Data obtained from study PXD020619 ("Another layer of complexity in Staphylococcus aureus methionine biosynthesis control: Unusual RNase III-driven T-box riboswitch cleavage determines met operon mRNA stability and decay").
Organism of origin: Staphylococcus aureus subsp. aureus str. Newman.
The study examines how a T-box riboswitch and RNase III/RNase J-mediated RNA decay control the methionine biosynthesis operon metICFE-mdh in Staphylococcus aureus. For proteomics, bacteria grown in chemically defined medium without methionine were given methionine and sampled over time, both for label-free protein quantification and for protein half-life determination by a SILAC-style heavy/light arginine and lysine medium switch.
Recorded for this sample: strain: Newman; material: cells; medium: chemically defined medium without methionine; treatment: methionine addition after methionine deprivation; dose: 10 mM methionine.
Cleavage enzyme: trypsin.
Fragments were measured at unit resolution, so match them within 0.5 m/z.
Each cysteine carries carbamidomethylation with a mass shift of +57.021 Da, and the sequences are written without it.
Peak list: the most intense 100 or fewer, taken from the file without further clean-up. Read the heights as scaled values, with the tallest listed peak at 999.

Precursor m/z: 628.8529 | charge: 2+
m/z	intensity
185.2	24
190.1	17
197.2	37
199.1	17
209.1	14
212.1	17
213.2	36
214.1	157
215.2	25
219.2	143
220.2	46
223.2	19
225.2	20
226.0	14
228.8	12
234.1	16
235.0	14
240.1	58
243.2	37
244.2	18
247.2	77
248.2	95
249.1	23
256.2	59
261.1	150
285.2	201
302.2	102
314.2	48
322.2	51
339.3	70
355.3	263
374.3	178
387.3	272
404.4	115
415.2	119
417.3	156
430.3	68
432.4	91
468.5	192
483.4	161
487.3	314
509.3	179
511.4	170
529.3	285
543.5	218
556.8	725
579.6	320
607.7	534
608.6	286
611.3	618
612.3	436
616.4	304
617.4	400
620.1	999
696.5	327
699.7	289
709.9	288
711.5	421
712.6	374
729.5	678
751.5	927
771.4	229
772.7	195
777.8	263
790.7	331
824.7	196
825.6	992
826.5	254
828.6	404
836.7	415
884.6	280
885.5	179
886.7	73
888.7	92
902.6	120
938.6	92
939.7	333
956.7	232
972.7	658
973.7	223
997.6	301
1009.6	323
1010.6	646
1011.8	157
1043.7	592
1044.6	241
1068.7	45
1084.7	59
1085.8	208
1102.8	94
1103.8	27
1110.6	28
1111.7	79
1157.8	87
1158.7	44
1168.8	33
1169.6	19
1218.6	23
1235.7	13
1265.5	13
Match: VNAFEEVLTVK(+8.01) - near certain
PTMs: a heavy SILAC label on K11; Monoisotopic mass: 1255.6904 Da; Error: +0.7 ppm; Intensity explained: 32%; Bonds covered: 8 of 10; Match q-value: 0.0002; From protein: Pyridine nucleotide-disulphide oxidoreductase (NWMN_1388, A0A0H3K8L5); Residues: 91-101; Protein's organism: Staphylococcus aureus; Precursor neutral mass: 1255.691 Da; Stretches of unproven order: E6-V7, T9-V10
Fragment assignments:
197.2: b2-NH3
214.1: b2
285.2: b3
355.3: y3
404.4: a4 or y7-H2O²⁺
415.2: b4-NH3
432.4: b4
468.5: y4
579.6: y10²⁺
620.1: prec-H2O²⁺
696.5: y6
771.4: b7-H2O
825.6: y7
826.5: y7 13C
884.6: b8-H2O
902.6: b8
972.7: y8
973.7: y8 13C
1043.7: y9
1044.6: y9 13C
1084.7: b10-H2O
1102.8: b10
1103.8: b10 13C
1157.8: y10
1158.7: y10 13C